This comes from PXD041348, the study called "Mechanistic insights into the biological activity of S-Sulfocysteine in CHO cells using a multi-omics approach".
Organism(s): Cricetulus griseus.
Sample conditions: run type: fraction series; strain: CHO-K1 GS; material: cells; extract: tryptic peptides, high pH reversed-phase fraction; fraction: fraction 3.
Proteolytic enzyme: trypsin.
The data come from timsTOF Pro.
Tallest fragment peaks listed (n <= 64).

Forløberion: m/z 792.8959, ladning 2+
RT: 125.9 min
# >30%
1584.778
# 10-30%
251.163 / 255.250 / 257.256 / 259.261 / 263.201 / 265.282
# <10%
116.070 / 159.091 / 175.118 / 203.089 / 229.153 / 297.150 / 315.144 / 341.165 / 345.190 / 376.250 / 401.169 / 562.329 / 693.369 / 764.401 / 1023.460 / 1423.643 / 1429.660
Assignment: [TMTpro]-AWMAVMSEAER - 90%
Elemental formula: C62[13C]7H110N16[15N]2O20S2 | Calculated monoisotopic mass: 1583.7761 Da | Precursor error: +0.7 ppm | Cleavages seen: 5 of 10 | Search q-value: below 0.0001 | Order not fixed by the main ion series: V5-E10
Assignments:
159.091 W immonium
175.118 y1
376.250 b1
562.329 b2
693.369 b3
764.401 b4
1023.460 y9
1584.778 p